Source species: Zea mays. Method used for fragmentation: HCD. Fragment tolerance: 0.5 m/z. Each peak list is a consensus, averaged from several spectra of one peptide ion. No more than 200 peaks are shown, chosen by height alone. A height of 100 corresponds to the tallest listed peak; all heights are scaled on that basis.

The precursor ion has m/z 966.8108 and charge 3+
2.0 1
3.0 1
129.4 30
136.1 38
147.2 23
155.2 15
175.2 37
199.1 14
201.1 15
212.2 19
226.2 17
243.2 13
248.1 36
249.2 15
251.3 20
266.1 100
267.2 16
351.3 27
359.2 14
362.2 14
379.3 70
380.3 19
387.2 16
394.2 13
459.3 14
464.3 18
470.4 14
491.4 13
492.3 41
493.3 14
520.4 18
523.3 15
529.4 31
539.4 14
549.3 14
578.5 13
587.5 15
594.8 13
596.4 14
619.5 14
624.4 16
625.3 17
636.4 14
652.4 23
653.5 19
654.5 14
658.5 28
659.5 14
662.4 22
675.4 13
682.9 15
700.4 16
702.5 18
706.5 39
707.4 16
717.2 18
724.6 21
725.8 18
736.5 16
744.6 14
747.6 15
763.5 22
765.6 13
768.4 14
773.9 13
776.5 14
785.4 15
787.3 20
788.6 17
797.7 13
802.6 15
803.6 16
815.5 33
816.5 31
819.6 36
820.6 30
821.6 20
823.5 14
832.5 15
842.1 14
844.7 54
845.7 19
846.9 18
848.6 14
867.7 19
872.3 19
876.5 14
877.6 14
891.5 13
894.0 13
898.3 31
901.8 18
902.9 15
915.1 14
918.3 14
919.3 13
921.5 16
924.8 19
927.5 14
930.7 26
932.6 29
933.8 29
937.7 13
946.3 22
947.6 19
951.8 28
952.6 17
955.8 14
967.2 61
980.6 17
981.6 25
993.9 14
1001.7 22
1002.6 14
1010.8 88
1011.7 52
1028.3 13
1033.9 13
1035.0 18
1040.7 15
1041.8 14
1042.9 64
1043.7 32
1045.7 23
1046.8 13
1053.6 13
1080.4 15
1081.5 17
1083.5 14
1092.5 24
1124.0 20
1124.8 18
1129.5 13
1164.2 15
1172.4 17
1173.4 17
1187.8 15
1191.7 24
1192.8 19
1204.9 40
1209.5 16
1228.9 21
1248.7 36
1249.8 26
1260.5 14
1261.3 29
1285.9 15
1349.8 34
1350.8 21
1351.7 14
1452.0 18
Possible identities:
* GAHLLC[+57.0215]YPGAFNM[+15.9949]TTGPLHWELLQR [confident]
Mods: carbamidomethylation on C6 and oxidation on M13
Formula: C131H196N36O35S2
Calculated mass: 2897.4105 Da
Bonds covered: 13 of 24
Residues the ladder does not order: G1-H3, P8-T14, P17-L18, L22-Q24
Peak annotations: 136.1 -> imm Y; 175.2 -> y1; 248.1 -> b3-H2O; 266.1 -> b3; 351.3 -> a4; 379.3 -> b4; 380.3 -> b4 iso1; 492.3 -> b5; 493.3 -> b5 iso1; 529.4 -> y4; 652.4 -> b6; 658.5 -> y5; 659.5 -> y5 iso1; 815.5 -> b7; 844.7 -> y6; 845.7 -> y6 iso1; 981.6 -> y7; 1042.9 -> y18 2+; 1191.7 -> y9; 1192.8 -> y9 iso1; 1248.7 -> y10; 1249.8 -> y10 iso1; 1349.8 -> y11; 1350.8 -> y11 iso1